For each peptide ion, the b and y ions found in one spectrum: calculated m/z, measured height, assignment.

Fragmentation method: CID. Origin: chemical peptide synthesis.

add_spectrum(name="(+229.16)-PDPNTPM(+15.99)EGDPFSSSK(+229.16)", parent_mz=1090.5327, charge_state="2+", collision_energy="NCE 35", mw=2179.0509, mz_array=[376.276,442.250,463.308,550.340,637.372,653.346,754.393,869.911,881.493,996.520,998.481,1053.541,1127.524,1182.584,1299.572,1426.672,1738.816], intensity_array=[0.030,0.590,0.010,0.030,0.050,0.030,0.070,0.010,1.000,0.020,0.010,0.080,0.040,0.010,0.400,0.070,0.260], label=["y1","b2","y2","y3","y4","b4","b5","y14++","y6","y7","b7","y8","b8","y9","b10","y11","y14"])

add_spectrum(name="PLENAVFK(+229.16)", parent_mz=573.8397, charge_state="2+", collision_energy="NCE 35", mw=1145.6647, mz_array=[211.144,340.187,376.276,454.230,468.771,523.344,525.267,622.413,624.335,693.450,771.404,807.493,936.535], intensity_array=[0.060,0.150,0.350,0.090,0.020,1.000,0.270,0.540,0.320,0.140,0.080,0.180,0.140], label=["b2","b3","y1","b4","y6++","y2","b5","y3","b6","y4","b7","y5","y6"])

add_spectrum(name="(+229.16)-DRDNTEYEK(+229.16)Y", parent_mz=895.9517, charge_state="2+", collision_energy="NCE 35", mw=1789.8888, mz_array=[345.197,501.298,539.339,616.325,626.786,668.382,723.857,730.368,805.415,831.445,960.488,1061.535,1123.522,1175.578,1252.564,1290.605,1446.706], intensity_array=[0.060,0.060,0.300,0.200,0.010,0.080,1.000,0.040,0.460,0.350,0.240,0.080,0.050,0.350,0.230,0.140,0.060], label=["b1","b2","y2","b3","b8++","y3","y9++","b4","b9++","y4","y5","y6","b7","y7","b8","y8","y9"])

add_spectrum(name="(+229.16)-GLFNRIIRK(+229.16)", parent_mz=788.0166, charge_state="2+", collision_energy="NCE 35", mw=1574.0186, mz_array=[287.192,376.276,400.276,409.248,465.790,514.848,522.332,532.377,547.344,588.382,600.382,645.461,661.387,758.545,817.488,914.646,930.572,1028.689,1043.656,1199.757], intensity_array=[0.017,1.000,0.083,0.050,0.017,0.050,0.050,0.100,0.083,0.117,0.883,0.133,0.100,0.500,0.083,0.067,0.050,0.050,0.133,0.717], label=["b1","y1","b2","b5++","b6++","y6++","b7++","y2","b3","y7++","b8++","y3","b4","y4","b5","y5","b6","y6","b7","b8"])

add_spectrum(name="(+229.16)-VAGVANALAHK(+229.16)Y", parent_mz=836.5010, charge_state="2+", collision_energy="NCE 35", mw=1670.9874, mz_array=[329.239,400.276,457.297,523.303,539.339,556.366,558.822,567.335,608.356,627.403,636.867,672.385,676.398,741.446,745.964,747.435,812.483,860.519,925.567,931.556,996.604,1045.599,1116.636,1133.663,1215.705,1272.726,1343.763], intensity_array=[0.200,0.120,0.270,0.010,0.380,0.280,0.030,0.040,0.020,0.240,0.040,0.120,0.610,0.260,1.000,0.580,0.400,0.200,0.440,0.160,0.430,0.260,0.420,0.240,0.070,0.200,0.330], label=["b1","b2","b3","y7++","y2","b4","y8++","b10++","y9++","b5","y10++","y11++","y3","b6","b11++","y4","b7","y5","b8","y6","b9","y7","y8","b10","y9","y10","y11"])

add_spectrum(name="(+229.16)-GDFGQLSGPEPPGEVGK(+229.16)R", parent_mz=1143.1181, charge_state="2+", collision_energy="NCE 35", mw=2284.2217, mz_array=[402.219,532.377,549.287,589.398,606.308,688.467,734.367,776.438,817.509,840.468,847.451,874.531,934.483,942.512,971.584,991.505,1000.026,1056.062,1068.636,1088.557,1217.600,1294.732,1351.753,1438.785,1551.869,1597.770,1679.928,1696.838,1736.949,1753.859,1884.018], intensity_array=[0.080,0.020,0.020,0.030,0.020,0.120,0.140,0.010,0.020,0.020,0.110,0.040,0.150,0.450,0.100,0.100,0.030,0.100,1.000,0.030,0.830,0.080,0.120,0.130,0.070,0.070,0.020,0.010,0.030,0.020,0.100], label=["b2","y2","b3","y3","b4","y4","b5","y13++","y5","y14++","b6","y6","b7","y16++","y7","b8","y17++","b17++","y8","b9","b10","y10","y11","y12","y13","b14","y14","b15","y15","b16","y16"])

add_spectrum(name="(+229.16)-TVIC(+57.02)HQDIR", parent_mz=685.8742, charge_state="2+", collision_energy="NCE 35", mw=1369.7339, mz_array=[288.203,331.218,403.230,414.693,420.734,430.286,471.235,484.763,520.769,531.289,542.276,543.370,598.818,668.347,703.401,828.378,840.460,941.462,968.518,1040.531,1083.545,1196.630], intensity_array=[0.740,0.070,0.030,0.030,0.020,0.090,0.020,0.060,0.020,0.030,0.210,0.190,0.080,0.490,0.070,0.080,0.060,0.120,0.040,0.080,1.000,0.050], label=["y2","b1","y3","y6++","b5++","b2","y7++","b6++","y8++","y4","b7++","b3","b8++","y5","b4","y6","b5","y7","b6","y8","b7","b8"])